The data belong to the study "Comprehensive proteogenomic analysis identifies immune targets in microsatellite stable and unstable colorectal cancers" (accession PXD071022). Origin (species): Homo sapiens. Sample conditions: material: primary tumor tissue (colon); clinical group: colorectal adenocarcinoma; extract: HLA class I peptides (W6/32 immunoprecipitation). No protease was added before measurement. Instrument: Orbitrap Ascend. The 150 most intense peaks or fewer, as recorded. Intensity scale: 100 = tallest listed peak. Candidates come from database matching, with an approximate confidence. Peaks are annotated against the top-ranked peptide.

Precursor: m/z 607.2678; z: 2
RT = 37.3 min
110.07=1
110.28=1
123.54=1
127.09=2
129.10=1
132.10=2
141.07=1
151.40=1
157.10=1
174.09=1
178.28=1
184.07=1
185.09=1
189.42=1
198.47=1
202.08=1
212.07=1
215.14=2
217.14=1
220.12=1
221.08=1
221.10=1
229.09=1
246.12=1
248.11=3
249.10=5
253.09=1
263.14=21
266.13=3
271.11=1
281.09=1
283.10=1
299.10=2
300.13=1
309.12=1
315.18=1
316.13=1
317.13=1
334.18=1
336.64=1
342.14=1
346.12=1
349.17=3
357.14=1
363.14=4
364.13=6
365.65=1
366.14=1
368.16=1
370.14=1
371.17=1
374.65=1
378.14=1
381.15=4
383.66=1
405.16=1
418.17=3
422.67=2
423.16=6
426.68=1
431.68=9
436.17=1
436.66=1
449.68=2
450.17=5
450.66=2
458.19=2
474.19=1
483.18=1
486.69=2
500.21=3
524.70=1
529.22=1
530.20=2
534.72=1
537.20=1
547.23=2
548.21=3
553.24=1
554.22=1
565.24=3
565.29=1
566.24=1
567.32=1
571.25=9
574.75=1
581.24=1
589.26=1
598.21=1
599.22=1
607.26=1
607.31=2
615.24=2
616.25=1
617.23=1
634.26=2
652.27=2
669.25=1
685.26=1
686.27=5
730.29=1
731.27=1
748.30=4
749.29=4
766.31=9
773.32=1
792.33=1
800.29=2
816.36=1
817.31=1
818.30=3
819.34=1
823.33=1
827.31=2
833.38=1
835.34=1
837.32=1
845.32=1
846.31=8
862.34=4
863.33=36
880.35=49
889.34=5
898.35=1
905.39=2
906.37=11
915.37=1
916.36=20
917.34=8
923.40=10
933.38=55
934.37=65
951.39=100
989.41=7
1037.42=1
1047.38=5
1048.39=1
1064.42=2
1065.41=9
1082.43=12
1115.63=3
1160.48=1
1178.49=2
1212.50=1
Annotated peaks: 132.10 -> y1+ | 263.14 -> y2+ | 334.18 -> y3+ | 833.38 -> y8+ | 266.13 -> b2+ | 381.15 -> b3+ | 565.24 -> b5+ | 652.27 -> b6+ | 766.31 -> b7+ | 383.66 -> b7++ | 880.35 -> b8+ | 951.39 -> b9+ | 1082.43 -> b10+ | 816.36 -> y8-NH3+ | 534.72 -> y10-NH3++ | 248.11 -> b2-H2O+ | 249.10 -> b2-NH3+ | 363.14 -> b3-H2O+ | 364.13 -> b3-NH3+ | 547.23 -> b5-H2O+ | 548.21 -> b5-NH3+ | 634.26 -> b6-H2O+ | 748.30 -> b7-H2O+ | 749.29 -> b7-NH3+ | 374.65 -> b7-H2O++ | 862.34 -> b8-H2O+ | 863.33 -> b8-NH3+ | 431.68 -> b8-H2O++ | 933.38 -> b9-H2O+ | 934.37 -> b9-NH3+ | 1064.42 -> b10-H2O+ | 1065.41 -> b10-NH3+ | 923.40 -> a9+ | 157.10 -> PS-CO internal | 174.09 -> SN-CO internal | 184.07 -> SN-H2O internal | 185.09 -> PS internal | 202.08 -> SN internal | 229.09 -> NN internal | 253.09 -> HD internal | 300.13 -> NNA internal | 316.13 -> SNN internal | 317.13 -> NAM internal | 500.21 -> PSSNN internal | 571.25 -> PSSNNA internal | 110.07 -> Imm-H | 566.24 -> b5+ isotope
Best match: QHDPSSNNAML
How sure: 0.99
Competing matches: none
Chemical formula: C48H76N16O19S; Theoretical neutral mass: 1212.5193 Da; Bonds covered: 8 of 10; Protein match: Transformation/transcription domain-associated protein (TRRAP, Q9Y4A5); Location: 3022-3032; Organism: Homo sapiens; Neutral mass: 1212.521 Da; Residues the ladder does not order: Q1-H2, P4-S5